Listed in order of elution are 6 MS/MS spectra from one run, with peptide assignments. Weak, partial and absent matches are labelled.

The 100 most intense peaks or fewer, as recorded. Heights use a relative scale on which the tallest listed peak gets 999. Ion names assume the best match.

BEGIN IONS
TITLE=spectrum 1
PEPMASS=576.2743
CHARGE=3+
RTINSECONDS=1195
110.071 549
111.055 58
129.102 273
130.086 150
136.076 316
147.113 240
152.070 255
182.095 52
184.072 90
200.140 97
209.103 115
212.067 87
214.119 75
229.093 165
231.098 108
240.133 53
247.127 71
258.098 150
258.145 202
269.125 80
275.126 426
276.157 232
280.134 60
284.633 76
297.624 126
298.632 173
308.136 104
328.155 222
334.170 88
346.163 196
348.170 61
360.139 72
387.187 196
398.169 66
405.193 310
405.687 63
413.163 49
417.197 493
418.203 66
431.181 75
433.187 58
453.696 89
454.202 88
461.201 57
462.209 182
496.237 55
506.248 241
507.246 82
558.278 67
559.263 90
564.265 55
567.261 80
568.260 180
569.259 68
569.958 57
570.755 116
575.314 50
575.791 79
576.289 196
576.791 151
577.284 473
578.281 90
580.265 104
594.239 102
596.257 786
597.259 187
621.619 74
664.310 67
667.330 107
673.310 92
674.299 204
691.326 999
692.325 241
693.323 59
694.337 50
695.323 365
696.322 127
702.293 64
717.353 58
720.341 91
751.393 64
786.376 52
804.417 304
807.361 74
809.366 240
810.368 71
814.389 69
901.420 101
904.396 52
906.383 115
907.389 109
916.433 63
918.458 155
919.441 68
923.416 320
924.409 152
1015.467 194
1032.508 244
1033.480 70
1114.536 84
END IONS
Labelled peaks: none made
Sequences that fit: no reliable match

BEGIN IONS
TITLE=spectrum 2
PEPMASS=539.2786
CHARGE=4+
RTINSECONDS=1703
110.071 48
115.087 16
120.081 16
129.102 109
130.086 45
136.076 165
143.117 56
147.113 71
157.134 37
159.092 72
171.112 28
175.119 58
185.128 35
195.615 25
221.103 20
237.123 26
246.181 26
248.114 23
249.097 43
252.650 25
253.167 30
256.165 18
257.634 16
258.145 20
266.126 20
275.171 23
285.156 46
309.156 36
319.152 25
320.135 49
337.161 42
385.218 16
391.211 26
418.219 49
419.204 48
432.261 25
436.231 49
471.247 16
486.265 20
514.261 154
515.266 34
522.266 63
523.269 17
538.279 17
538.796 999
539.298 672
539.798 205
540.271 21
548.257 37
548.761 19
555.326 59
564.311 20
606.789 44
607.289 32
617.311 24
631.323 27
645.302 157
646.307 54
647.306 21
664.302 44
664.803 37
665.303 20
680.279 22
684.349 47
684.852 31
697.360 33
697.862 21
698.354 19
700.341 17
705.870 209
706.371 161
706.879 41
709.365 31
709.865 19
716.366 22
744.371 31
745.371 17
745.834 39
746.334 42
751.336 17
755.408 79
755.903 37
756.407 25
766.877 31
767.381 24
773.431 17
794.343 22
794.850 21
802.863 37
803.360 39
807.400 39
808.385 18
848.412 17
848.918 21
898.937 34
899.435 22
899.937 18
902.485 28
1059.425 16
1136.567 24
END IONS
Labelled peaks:
| m/z | ion |
|---|---|
| 705.870 | y12(2+) |
| 706.371 | y12(2+)+i |
| 645.302 | b5 |
| 514.261 | b4 |
| 129.102 | y1-H2O |
| 755.408 | y13(2+) |
| 147.113 | y1 |
| 646.307 | b5+i |
| 130.086 | y1-NH3 |
| 706.879 | y12(2+)+2i |
| 755.903 | y13(2+)+i |
| 515.266 | b4+i |
| 697.360 | y12-NH3(2+) |
| 744.371 | b6 |
| 253.167 | b2-NH3 |
| 756.407 | y13(2+)+2i |
| 617.311 | a5 |
| 275.171 | y2 |
| 647.306 | b5+2i |
| 697.862 | y12-NH3(2+)+i |
| 564.311 | y9(2+) |
| 258.145 | y2-NH3 |
| 486.265 | a4 |
| 745.371 | b6+i |
| 257.634 | b4(2+) |
| 385.218 | b3 |
Sequences that fit:
- IRDEMVAT[-18.0106]EQERTPLQQK (tentative)
- IRDEMVATE[-18.0106]QERTPLQQK (speculative)
- IRDEMVATEQERT[-18.0106]PLQQK (speculative)

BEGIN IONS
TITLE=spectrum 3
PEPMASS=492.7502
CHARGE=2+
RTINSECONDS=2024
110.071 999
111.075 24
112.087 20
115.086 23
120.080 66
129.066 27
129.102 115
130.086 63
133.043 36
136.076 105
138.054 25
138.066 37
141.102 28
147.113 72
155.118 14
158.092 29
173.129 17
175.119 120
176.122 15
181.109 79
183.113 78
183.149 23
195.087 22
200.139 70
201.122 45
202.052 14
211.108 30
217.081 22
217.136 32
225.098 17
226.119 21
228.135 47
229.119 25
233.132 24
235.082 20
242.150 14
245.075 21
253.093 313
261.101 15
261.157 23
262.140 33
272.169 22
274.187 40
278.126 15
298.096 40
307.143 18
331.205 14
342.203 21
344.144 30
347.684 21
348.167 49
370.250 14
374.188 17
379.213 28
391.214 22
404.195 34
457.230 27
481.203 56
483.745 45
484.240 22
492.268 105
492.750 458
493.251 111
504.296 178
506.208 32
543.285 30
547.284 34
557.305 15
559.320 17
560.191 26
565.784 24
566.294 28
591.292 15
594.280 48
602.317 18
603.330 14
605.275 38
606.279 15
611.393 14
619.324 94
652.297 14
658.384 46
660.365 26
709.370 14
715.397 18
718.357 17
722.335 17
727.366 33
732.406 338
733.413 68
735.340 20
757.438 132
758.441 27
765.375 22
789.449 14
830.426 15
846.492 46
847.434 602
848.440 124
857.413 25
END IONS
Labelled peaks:
| m/z | ion |
|---|---|
| 110.071 | immonium H |
| 847.434 | y7 |
| 492.750 | precursor(2+) |
| 732.406 | y6 |
| 253.093 | b2 |
| 504.296 | y4 |
| 848.440 | y7+i |
| 175.119 | y1 |
| 493.251 | precursor(2+)+i |
| 619.324 | y5 |
| 733.413 | y6+i |
| 481.203 | b4 |
| 348.167 | b3-H2O |
| 594.280 | b5 |
| 201.122 | int DL-CO |
| 483.745 | precursor-H2O(2+) |
| 344.144 | int DLD |
| 158.092 | y1-NH3 |
| 566.294 | a5 |
| 457.230 | int DLDL |
| 229.119 | int DL |
| 111.075 | immonium H+i |
| 391.214 | y3 |
| 342.203 | int LDL |
| 235.082 | b2-H2O |
| 112.087 | immonium R-NH3 |
| 374.188 | y3-NH3 |
| 225.098 | a2 |
| 261.101 | y2-NH3 |
| 278.126 | y2 |
| 176.122 | y1+i |
Sequences that fit:
- HDLDLICR (firm)
Calculated mass: 983.4859 Da
Mass error: -0.0 ppm
Share of listed intensity explained: 63%
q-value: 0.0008

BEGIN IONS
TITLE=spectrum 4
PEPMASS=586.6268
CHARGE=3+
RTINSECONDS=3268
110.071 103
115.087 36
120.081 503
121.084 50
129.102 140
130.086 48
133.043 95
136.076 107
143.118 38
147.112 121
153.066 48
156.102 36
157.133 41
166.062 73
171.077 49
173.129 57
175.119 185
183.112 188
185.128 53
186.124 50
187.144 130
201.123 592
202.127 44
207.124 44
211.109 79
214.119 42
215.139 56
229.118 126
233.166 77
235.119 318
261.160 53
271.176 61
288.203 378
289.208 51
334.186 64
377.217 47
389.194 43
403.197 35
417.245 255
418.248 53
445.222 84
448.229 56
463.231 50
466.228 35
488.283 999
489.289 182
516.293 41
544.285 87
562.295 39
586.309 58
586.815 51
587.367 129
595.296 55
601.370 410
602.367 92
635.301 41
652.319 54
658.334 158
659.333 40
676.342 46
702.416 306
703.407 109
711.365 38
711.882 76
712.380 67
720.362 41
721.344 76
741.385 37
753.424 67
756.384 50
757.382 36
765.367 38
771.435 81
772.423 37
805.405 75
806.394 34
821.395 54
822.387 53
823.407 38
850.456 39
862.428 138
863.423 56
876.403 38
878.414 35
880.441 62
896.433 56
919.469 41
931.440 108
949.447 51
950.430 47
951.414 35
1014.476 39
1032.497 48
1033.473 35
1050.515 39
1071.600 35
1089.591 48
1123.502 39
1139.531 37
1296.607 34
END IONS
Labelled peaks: none made
Sequences that fit: not identified

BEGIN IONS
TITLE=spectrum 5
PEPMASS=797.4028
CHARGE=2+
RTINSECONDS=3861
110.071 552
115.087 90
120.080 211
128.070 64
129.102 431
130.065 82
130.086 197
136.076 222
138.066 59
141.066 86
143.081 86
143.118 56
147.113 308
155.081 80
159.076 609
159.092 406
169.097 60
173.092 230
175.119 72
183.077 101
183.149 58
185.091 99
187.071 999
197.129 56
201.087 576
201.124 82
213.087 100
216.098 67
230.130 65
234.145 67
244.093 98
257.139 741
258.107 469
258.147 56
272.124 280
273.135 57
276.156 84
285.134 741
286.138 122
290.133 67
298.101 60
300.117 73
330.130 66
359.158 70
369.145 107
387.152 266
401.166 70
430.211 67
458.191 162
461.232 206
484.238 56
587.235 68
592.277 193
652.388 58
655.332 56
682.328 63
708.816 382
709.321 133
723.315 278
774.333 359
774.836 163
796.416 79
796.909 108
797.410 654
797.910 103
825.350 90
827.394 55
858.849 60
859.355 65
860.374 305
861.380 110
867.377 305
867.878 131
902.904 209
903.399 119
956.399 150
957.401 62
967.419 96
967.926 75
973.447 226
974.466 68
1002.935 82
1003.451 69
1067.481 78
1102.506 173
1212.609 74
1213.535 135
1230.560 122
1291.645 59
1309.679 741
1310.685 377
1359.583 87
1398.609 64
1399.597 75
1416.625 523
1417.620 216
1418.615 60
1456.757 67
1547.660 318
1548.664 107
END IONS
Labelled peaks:
| m/z | ion |
|---|---|
| 285.134 | b2 |
| 1309.679 | y11 |
| 257.139 | a2 |
| 797.410 | precursor(2+) |
| 110.071 | immonium H |
| 129.102 | y1-H2O |
| 159.092 | immonium W |
| 1310.685 | y11+i |
| 147.113 | y1 |
| 867.377 | b7-NH3 |
| 136.076 | immonium Y |
| 120.080 | immonium F |
| 130.086 | y1-NH3 |
| 286.138 | b2+i |
| 797.910 | precursor(2+)+i |
| 1212.609 | y10 |
| 234.145 | y2 |
| 430.211 | int NW[+15.9949]L |
| 1456.757 | y12 |
| 682.328 | b6 |
| 1291.645 | y11-H2O |
| 655.332 | y11(2+) |
| 484.238 | y4 |
Sequences that fit:
- HFPSVNW[+15.9949]LISYSK (fair)

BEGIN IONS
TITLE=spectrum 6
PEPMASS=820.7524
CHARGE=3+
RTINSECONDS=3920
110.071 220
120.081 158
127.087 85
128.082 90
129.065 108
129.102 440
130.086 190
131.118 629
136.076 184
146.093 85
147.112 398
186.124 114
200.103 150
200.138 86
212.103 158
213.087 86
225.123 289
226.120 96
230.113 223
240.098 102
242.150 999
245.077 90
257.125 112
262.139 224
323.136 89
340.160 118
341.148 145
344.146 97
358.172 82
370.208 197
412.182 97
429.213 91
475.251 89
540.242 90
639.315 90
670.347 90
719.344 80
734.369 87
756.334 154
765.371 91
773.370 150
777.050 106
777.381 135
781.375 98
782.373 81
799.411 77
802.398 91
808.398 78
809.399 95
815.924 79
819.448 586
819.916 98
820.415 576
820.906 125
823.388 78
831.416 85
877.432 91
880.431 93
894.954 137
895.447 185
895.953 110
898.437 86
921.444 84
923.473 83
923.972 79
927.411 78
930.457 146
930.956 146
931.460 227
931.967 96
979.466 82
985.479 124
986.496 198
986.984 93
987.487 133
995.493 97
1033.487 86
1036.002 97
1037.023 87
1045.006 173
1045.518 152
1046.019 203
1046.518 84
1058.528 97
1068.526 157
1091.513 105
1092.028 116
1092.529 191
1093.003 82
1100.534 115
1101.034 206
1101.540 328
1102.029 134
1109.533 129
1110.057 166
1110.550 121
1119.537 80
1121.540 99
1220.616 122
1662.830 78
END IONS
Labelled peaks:
| m/z | ion |
|---|---|
| 242.150 | b2 |
| 129.102 | y1-H2O |
| 147.112 | y1 |
| 1101.540 | y19-NH3(2+) |
| 225.123 | b2-NH3 |
| 931.460 | y16(2+) |
| 262.139 | y2 |
| 1101.034 | y19-H2O(2+) |
| 986.496 | y17-H2O(2+) |
| 370.208 | b3 |
| 130.086 | y1-NH3 |
| 1110.057 | y19(2+) |
| 773.370 | y13-H2O(2+) |
| 987.487 | y17-NH3(2+)+i |
| 1220.616 | y10 |
| 1110.550 | y19(2+)+i |
| 340.160 | int QQT-H2O |
| 1121.540 | y9 |
| 781.375 | b7-NH3 |
| 344.146 | int VDE |
| 995.493 | y17(2+) |
| 931.967 | y16(2+)+i |
| 986.984 | y17-NH3(2+) |
| 670.347 | b6 |
| 475.251 | y4 |
| 1037.023 | y18-H2O(2+) |
| 358.172 | int QQT |
| 782.373 | b7-NH3+i |
| 1662.830 | y14 |
Sequences that fit:
- LQQTQAQVDEVVDIM[+31.9898]RVNVDK (good)
Calculated mass: 2459.2326 Da
Mass error: +1.1 ppm
Share of listed intensity explained: 37%
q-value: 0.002

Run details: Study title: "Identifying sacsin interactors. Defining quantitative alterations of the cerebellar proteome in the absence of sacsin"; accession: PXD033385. Species listed for the study: Homo sapiens and Mus musculus. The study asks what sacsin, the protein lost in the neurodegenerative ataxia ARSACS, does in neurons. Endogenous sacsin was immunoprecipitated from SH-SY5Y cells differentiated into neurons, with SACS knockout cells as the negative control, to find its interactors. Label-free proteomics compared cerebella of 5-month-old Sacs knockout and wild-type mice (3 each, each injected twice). Peptides were generated by digestion with trypsin. Fragmentation technique: HCD.